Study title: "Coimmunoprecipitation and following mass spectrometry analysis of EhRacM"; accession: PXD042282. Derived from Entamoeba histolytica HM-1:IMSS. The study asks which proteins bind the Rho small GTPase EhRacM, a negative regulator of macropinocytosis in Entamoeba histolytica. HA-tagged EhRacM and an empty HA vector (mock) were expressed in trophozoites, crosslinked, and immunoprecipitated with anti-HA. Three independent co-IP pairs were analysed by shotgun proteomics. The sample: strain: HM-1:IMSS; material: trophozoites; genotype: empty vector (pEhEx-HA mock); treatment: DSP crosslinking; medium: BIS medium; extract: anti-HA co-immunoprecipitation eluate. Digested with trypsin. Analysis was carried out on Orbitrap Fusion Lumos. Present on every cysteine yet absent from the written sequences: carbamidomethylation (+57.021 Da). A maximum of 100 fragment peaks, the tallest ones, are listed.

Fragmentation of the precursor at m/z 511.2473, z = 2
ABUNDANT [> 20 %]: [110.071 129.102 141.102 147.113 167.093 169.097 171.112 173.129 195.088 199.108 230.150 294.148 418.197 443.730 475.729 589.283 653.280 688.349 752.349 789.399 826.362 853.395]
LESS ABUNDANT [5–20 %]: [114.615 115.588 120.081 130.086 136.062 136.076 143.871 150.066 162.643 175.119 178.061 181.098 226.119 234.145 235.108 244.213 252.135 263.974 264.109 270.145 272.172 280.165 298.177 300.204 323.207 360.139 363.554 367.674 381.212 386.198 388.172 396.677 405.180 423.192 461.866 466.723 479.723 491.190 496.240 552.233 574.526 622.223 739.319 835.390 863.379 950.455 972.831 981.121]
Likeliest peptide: APTVTEEM[Oxidation]K (confidence 0.99)
Modified residues: oxidation on M8
Elemental formula: C42H72N10O17S
Bonds covered: 8 of 8
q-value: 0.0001
Source protein: Polyadenylate-binding protein, putative (EHI_198750, C4LWS1)
Protein's organism: Entamoeba histolytica
Neutral mass: 1020.480 Da
Order taken from the database: none
Peak annotations: 147.113 y1; 294.148 y2; 423.192 y3; 552.233 y4; 653.280 y5; 752.349 y6; 853.395 y7; 950.455 y8; 475.729 y8++; 169.097 b2; 270.145 b3; 129.102 y1-H2O; 130.086 y1-NH3; 230.150 y2-CH4SO; 405.180 y3-H2O; 589.283 y5-CH4SO; 688.349 y6-CH4SO; 367.674 y6-H2O++; 789.399 y7-CH4SO; 835.390 y7-H2O; 418.197 y7-H2O++; 443.730 y8-CH4SO++; 466.723 y8-H2O++; 252.135 b3-H2O; 141.102 a2; 171.112 int(PT-CO); 181.098 int(PT-H2O); 199.108 int(PT); 280.165 int(PTV-H2O); 298.177 int(PTV); 360.139 int(TEE)